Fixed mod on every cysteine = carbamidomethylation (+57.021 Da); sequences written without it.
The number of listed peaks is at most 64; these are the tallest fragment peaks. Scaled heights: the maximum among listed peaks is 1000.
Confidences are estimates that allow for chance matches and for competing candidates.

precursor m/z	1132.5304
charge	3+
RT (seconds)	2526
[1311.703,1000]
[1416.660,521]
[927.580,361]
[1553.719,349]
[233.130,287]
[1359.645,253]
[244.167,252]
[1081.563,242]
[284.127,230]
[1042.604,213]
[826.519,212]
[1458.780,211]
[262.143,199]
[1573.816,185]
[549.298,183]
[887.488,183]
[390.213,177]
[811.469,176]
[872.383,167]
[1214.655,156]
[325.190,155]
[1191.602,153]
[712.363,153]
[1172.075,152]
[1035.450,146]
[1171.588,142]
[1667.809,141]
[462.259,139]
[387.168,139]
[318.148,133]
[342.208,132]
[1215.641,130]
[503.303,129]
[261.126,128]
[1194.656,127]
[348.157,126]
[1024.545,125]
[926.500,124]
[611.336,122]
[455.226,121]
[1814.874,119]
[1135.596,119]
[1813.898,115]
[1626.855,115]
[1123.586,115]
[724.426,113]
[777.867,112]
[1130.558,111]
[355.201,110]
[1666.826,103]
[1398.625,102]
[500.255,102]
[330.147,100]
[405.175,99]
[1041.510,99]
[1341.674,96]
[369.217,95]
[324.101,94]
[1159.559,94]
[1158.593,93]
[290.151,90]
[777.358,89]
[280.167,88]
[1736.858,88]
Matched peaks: 1416.660 y12 | 1553.719 y13 | 1359.645 y11 | 262.143 y2 | 549.298 y5 | 872.383 y7 | 325.190 PNL internal | 712.363 y6 | 1172.075 b22-18^2+ | 1035.450 y8 | 1171.588 y20^2+ | 462.259 y4 | 318.148 GPY internal | 348.157 PYS internal | 1813.898 y15 | 355.201 b4 | 1666.826 y14 | 1398.625 y12-18 | 500.255 b5-18 | 330.147 PYS-18 internal | 777.358 y13^2+
Candidates, best first:
- SLGPYSCSSN[Deamidated]GPNLFFIHGPNLYCYSSIDK	more likely than not
- SLGPYSCSSNGPN[Deamidated]LFFIHGPNLYCYSSIDK	less likely
Too few site-determining ions to place the modification firmly.

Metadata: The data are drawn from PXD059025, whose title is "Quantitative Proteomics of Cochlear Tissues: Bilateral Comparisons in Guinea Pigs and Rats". The study covers Rattus norvegicus and Cavia porcellus. Sample details: run type: fraction series; material: cochlea (whole tissue); health: healthy; extract: SDS-PAGE in-gel trypsin digest; fraction: gel slice 4. Cleaved with trypsin. Data were collected with HCD fragmentation on Q Exactive.